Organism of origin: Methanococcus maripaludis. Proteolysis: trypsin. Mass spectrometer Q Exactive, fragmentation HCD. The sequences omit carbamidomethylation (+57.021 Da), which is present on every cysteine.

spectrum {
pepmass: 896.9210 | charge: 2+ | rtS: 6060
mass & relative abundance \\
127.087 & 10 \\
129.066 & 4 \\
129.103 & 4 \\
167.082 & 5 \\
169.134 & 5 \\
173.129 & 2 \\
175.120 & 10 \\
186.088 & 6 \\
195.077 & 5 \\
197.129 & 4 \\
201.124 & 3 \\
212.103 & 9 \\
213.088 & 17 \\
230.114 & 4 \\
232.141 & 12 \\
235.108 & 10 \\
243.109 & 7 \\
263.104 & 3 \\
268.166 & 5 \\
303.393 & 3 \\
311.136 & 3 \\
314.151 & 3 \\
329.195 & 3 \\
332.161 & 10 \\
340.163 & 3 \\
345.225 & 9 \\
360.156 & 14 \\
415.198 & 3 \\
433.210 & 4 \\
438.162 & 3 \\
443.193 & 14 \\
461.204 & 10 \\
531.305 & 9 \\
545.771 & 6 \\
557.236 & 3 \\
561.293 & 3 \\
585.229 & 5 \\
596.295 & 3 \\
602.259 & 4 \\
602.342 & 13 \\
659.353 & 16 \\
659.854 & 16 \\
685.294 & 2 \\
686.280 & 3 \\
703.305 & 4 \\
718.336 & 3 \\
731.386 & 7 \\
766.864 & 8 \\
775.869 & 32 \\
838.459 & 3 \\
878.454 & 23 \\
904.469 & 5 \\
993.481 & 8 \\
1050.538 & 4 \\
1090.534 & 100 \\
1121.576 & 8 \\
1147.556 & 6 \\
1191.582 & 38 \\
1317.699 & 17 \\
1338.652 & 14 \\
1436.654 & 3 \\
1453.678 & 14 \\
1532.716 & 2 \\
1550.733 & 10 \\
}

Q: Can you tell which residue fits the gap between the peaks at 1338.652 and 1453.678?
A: The difference is 115.026, which corresponds to asparagine (N) with deamidation, residue mass 115.027.

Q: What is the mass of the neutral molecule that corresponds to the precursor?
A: The m/z less the proton mass (1.00728), all multiplied by 2, is 1791.827 Da.

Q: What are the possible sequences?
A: GANPN(deam)FTPDFEAWLGR, probability 99%

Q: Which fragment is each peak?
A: b_2 = 129.066, y_1 = 175.120, int. AN = 186.088, int. NP = 212.103, int. PN(deam) = 213.088, y_2 = 232.141, int. N(deam)F-CO = 235.108, b_3 = 243.109, int. N(deam)F = 263.104, b_4 = 340.163, y_3 = 345.225, int. PN(deam)F = 360.156, b_5-NH3 = 438.162, int. PN(deam)FT = 461.204, y_4 = 531.305, y_9++ = 545.771, b_6-NH3 = 585.229, y_10++ = 596.295, b_6 = 602.259, y_5 = 602.342, b_7-H2O = 685.294, b_7-NH3 = 686.280, b_7 = 703.305, y_12-H2O++ = 718.336, y_6 = 731.386, y_13-H2O++ = 766.864, y_13++ = 775.869, y_7 = 878.454, y_8 = 993.481, y_9 = 1090.534, y_10 = 1191.582, y_11 = 1338.652, y_12-NH3 = 1436.654, y_12 = 1453.678, y_13-H2O = 1532.716, y_13 = 1550.733

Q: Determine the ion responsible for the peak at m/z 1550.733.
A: m/z 1550.733 is labelled y_13, which refers to the last 13 residues (PNFTPDFEAWLGR), charge 1+.

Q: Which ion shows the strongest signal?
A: m/z 1090.534 is y_9: the last 9 residues (PDFEAWLGR), charge 1+.

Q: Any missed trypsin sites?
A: Zero.

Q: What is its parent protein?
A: Carbonic anhydrase (mtcA1, Q877C7), residues 92 to 107 (other genes whose proteins hold it: 5).